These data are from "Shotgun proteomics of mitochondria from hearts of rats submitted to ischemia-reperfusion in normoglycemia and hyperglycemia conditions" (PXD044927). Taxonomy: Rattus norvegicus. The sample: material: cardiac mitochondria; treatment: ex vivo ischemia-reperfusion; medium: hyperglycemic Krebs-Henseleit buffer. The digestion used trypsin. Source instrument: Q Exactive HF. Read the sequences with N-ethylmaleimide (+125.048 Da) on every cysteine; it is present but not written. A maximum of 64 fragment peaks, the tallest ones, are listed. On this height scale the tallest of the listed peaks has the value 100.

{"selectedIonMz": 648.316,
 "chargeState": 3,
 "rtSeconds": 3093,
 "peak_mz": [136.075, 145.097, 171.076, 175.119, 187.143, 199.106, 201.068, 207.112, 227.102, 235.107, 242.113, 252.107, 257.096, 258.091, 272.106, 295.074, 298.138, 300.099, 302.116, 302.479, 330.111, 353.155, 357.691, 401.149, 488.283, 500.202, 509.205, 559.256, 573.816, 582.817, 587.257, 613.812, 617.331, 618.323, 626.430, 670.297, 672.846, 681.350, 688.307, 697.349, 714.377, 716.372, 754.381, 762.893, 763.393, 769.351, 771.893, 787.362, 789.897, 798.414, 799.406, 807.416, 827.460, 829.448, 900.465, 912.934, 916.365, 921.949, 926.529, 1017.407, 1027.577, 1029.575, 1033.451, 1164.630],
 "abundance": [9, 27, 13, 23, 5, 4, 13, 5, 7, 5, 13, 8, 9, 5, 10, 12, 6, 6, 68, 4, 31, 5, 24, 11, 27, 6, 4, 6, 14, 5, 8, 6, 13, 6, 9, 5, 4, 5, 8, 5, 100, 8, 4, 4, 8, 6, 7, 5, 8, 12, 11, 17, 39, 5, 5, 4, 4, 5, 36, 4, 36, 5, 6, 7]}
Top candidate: TCAYTNHTVLPEALER
Confidence: confident, 99%
Mods: only the fixed ones
Formula: C84H131N23O28S
Monoisotopic mass: 1941.9255 Da
Intensity explained: 69%
Cleavages seen: 9 of 15
Observed mass: 1941.926 Da
Order taken from the database: T1-C2, Y4-N6, P11-E12, A13-E15
Labelled peaks: y6 714.377; a2 302.116; y7 827.460; y8 926.529; y9 1027.577; b2 330.111; y4 488.283; y6^2 357.691; y1 175.119; y14^2 807.416; y10-H2O^2 573.816; y14-H2O^2 798.414; b3 401.149; internal-CA-CO 272.106; imm Y 136.075; internal-NH 252.107; internal-PE 227.102; y10 1164.630; y13^2 771.893; internal-PEA 298.138; internal-CA 300.099; b8-H2O^2 500.202; internal-TNH 353.155; internal-AY 235.107; y10^2 582.817; internal-AY-CO 207.112; y6-NH3 697.349; b8 1017.407; y13-H2O^2 762.893; y15-NH3^2 912.934; b7 916.365; internal-PE-CO 199.106; b8^2 509.205